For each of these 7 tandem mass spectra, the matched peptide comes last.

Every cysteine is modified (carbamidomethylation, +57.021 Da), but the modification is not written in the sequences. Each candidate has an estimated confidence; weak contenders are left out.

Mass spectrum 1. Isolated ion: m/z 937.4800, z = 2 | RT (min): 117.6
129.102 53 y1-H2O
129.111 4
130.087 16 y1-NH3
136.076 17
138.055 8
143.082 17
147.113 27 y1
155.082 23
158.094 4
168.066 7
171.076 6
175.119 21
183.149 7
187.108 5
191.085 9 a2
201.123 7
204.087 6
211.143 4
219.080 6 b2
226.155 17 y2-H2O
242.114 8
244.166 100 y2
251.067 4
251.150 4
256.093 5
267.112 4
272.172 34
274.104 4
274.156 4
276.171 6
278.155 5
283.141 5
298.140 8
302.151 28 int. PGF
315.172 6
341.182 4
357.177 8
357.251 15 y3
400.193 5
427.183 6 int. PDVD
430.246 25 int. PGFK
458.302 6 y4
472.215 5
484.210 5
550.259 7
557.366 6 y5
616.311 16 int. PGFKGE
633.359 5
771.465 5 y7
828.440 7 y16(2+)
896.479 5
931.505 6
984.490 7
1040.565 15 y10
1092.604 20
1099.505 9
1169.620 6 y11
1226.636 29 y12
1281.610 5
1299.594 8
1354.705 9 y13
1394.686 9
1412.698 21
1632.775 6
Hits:
#1 SMPGFKGEGPDVDVTLPK | 0.90

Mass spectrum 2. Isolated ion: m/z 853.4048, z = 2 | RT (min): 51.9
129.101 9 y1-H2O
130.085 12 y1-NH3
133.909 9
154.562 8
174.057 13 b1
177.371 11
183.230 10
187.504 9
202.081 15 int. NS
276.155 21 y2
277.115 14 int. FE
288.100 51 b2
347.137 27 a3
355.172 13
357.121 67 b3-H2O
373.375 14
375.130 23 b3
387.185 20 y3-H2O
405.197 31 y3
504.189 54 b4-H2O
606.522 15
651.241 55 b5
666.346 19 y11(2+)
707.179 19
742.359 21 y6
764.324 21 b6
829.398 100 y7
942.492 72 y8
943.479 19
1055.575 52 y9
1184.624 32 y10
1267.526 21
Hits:
#1 (+42.01)-MNSFELLSHTVEEK | 0.99

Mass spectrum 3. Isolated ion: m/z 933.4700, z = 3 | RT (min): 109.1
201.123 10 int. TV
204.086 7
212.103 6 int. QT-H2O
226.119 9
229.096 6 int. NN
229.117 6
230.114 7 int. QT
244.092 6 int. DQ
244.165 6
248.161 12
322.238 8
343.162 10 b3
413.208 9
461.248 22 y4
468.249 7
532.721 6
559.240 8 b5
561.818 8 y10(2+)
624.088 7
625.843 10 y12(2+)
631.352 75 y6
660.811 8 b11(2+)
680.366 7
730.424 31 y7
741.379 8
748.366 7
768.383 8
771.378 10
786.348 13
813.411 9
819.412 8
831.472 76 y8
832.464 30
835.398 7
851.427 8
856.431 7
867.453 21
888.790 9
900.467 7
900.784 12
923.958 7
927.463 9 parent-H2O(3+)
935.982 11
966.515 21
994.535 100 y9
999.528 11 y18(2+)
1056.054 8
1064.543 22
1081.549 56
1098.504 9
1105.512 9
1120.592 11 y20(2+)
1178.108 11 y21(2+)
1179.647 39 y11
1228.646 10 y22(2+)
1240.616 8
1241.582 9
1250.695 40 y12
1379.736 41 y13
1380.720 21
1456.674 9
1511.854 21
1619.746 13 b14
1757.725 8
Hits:
#1 VDQTDLEKYNNVEAGKYTVGLGQTR | 0.99

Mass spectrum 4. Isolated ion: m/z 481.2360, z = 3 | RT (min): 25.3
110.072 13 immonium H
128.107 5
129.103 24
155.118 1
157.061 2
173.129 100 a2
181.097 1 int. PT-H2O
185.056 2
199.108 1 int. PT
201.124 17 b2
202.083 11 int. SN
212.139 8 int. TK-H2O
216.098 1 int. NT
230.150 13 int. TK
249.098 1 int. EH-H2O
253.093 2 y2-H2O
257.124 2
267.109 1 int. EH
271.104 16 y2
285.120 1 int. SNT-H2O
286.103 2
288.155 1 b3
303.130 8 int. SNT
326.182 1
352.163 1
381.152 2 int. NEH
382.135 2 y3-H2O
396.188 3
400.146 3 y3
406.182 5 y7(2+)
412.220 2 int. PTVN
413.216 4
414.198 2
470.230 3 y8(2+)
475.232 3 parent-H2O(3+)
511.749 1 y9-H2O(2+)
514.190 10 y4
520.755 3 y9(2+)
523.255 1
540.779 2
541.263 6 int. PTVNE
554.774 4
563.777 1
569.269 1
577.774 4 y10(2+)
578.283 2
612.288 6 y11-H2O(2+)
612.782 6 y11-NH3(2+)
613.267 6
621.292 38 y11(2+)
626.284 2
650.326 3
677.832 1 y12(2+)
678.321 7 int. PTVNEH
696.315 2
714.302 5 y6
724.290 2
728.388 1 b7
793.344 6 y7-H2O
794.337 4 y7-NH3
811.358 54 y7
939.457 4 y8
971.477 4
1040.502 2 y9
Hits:
#1 SLSNTKPTVNEHD | 0.99

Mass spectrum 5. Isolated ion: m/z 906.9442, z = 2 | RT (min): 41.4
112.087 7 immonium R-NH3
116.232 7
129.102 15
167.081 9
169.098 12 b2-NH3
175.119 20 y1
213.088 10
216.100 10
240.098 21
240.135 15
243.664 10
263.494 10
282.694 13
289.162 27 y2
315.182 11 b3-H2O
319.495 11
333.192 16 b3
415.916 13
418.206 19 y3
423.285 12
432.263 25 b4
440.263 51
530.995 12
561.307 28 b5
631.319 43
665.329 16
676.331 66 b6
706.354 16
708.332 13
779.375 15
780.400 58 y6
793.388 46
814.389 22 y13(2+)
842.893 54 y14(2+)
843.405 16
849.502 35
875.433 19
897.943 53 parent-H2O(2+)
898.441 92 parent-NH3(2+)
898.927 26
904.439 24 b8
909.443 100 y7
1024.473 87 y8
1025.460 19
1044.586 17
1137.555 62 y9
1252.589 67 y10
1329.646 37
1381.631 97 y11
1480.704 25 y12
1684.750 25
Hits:
#1 KGFVEDLDESFKENR | 0.99

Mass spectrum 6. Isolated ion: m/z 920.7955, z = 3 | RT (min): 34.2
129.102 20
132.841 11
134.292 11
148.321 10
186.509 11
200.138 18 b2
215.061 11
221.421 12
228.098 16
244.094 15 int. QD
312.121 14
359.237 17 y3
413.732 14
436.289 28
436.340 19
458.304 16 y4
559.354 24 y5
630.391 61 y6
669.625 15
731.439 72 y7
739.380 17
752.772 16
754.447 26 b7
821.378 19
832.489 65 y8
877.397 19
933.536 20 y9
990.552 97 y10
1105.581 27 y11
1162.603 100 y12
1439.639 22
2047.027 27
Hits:
#1 AKLVQDVANNTNEEAGDGTTTATVLAR picked at isotope +1 | 0.90

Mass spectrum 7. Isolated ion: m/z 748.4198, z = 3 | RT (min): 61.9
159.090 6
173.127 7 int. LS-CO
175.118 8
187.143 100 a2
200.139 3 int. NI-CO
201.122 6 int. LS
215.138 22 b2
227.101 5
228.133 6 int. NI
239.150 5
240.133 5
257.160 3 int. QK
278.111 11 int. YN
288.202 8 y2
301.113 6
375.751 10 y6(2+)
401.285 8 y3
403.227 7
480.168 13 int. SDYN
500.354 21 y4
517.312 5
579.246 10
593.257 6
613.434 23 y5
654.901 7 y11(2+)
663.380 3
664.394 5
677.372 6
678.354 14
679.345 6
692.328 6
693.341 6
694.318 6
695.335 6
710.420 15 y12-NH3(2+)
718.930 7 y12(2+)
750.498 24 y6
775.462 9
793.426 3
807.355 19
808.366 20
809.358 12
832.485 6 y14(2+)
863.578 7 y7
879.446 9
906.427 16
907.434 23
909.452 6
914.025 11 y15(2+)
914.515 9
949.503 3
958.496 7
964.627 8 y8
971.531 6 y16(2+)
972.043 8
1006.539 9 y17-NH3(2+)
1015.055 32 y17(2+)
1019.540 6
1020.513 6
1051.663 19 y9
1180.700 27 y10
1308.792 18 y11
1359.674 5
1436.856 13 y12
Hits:
#1 TLSDYNIQKESTLHLVLRL | 0.99

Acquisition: Taxonomy: Homo sapiens. The method of fragmentation was HCD.